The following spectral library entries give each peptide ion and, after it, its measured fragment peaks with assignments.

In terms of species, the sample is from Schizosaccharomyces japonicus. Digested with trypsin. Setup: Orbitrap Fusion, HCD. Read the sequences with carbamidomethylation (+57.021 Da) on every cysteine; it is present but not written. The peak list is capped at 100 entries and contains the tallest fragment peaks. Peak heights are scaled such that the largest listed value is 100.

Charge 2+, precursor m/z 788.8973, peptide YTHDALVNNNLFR
(112.985 9),(120.408 10),(126.849 12),
(133.443 12),(135.587 10),(138.818 11),
(140.584 11),(142.942 13),(173.462 27),
(173.480 100),(241.336 13),(337.911 15),
(366.159 16),(384.241 14),(389.182 20),
(492.637 16),(656.848 63) y11^2,(701.327 23) b6,
(777.401 37) y6,(779.901 15) precursor-H2O^2,(782.387 18) b7-H2O,
(876.462 35) y7,(989.556 24) y8,(1060.577 22) y9,
(1139.284 16),(1175.625 35) y10
P(correct): 0.99

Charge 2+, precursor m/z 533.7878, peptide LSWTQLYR
(105.979 2),(106.927 2),(130.065 5),
(149.445 3),(159.091 31) immonium W,(173.128 12) a2,
(173.461 5),(173.480 19),(175.118 9) y1,
(201.122 11) b2,(242.126 4),(246.122 4) int SW-CO,
(263.139 5),(274.119 6) int SW,(336.799 3),
(338.181 13) y2,(369.191 5) b3-H2O,(416.715 4),
(424.725 4) y6-H2O^2,(425.216 14) y6-NH3^2,(451.265 14) y3,
(452.263 5),(468.241 4) y7-H2O^2,(511.362 3),
(515.320 6),(525.273 6) precursor-NH3^2,(562.296 4) y4-NH3,
(563.316 4),(579.325 43) y4,(663.365 4),
(680.372 100) y5,(849.442 5),(866.450 84) y6,
(919.506 5),(935.473 14) y7-H2O,(953.483 69) y7,
(963.464 7),(964.485 7),(1002.405 4)
P(correct): 0.99